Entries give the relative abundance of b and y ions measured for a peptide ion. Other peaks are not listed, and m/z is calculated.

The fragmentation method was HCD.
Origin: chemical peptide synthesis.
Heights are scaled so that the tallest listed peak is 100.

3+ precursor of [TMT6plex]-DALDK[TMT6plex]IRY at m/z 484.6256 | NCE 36
182.081|6(y(1)+) 338.182|3(y(2)+) 345.197|24(b(1)+) 404.766|55(y(4)++) 416.234|29(b(2)+) 451.266|4(y(3)+)
462.279|3(y(5)++) 501.305|100(b(5)++) 518.821|3(y(6)++) 529.318|21(b(3)+) 554.340|43(y(7)++) 557.847|38(b(6)++)
644.345|77(b(4)+) 923.551|2(y(5)+)

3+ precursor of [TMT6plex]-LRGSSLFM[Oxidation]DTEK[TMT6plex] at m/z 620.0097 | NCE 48
250.181|17(b(2)++) 322.208|8(b(4)++) 343.254|28(b(1)+) 365.724|44(b(5)++) 376.276|100(y(1)+) 422.266|22(b(6)++)
495.800|14(b(7)++) 499.355|12(b(2)+) 505.318|70(y(2)+) 556.377|5(b(3)+) 606.366|54(y(3)+) 643.409|7(b(4)+)
721.393|30(y(4)+) 730.441|28(b(5)+) 843.525|20(b(6)+) 990.593|8(b(7)+)

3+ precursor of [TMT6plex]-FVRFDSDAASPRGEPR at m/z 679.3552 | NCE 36
175.119|23(y(1)+) 272.172|100(y(2)+) 316.708|3(b(3)++) 356.198|3(y(6)++) 377.239|6(b(1)+) 401.214|1(y(3)+)
447.755|16(b(5)++) 458.236|3(y(4)+) 470.752|39(y(9)++) 476.307|4(b(2)+) 491.271|1(b(6)++) 548.785|19(b(7)++)
571.781|7(y(11)++) 584.303|3(b(8)++) 619.822|3(b(9)++) 632.408|2(b(3)+) 663.338|4(b(10)++) 702.829|2(y(13)++)
789.915|2(b(12)++) 818.426|3(b(13)++) 869.459|22(y(8)+) 882.947|29(b(14)++) 894.503|9(b(5)+) 931.473|6(b(15)++)
940.496|8(y(9)+) 1096.562|11(b(7)+) 1325.669|1(b(10)+)

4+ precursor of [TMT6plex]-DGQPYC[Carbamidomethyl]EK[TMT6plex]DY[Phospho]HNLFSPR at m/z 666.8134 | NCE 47
175.119|27(y(1)+) 272.172|20(y(2)+) 345.197|22(b(1)+) 359.204|14(y(3)+) 402.219|30(b(2)+) 435.733|2(y(7)++)
506.272|23(y(4)+) 530.277|100(b(3)+) 557.247|2(y(8)++) 619.356|18(y(5)+) 627.330|3(b(4)+) 733.399|19(y(6)+)
776.379|14(b(9)++) 790.393|5(b(5)+) 870.458|4(y(7)+) 1079.467|3(b(7)+)

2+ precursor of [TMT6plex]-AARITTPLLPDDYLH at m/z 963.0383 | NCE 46
156.077|100(y(1)+) 269.161|9(y(2)+) 301.207|13(b(1)+) 372.244|10(b(2)+) 470.793|4(b(7)++) 527.335|11(b(8)++)
528.346|11(b(3)+) 583.877|2(b(9)++) 742.477|2(b(5)+) 747.430|1(b(12)++) 843.525|2(b(6)+) 940.578|1(b(7)+)
1053.662|5(b(8)+) 1166.746|2(b(9)+) 1378.826|4(b(11)+) 1493.853|3(b(12)+)

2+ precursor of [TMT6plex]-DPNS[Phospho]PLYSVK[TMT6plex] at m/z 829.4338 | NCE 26
345.197|100(b(1)+) 376.276|42(y(1)+) 442.250|2(b(2)+) 468.292|2(y(6)++) 475.344|14(y(2)+) 556.293|12(b(3)+)
562.376|30(y(3)+) 657.339|8(y(9)++) 725.440|20(y(4)+) 838.524|3(y(5)+) 933.428|3(b(6)+) 935.576|76(y(6)+)
1096.491|3(b(7)+) 1313.670|10(y(9)+)

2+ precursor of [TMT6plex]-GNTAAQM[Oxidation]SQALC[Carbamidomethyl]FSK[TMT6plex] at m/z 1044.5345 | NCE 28
287.192|11(b(1)+) 376.276|96(y(1)+) 401.235|24(b(2)+) 463.308|72(y(2)+) 502.282|49(b(3)+) 573.319|79(b(4)+)
610.376|60(y(3)+) 644.357|82(b(5)+) 770.407|100(y(4)+) 772.415|73(b(6)+) 883.491|44(y(5)+) 919.451|27(b(7)+)
954.528|64(y(6)+) 1006.482|15(b(8)+) 1082.587|22(y(7)+) 1134.541|15(b(9)+) 1169.619|37(y(8)+) 1205.578|14(b(10)+)
1316.654|19(y(9)+) 1318.662|18(b(11)+) 1515.750|10(y(11)+)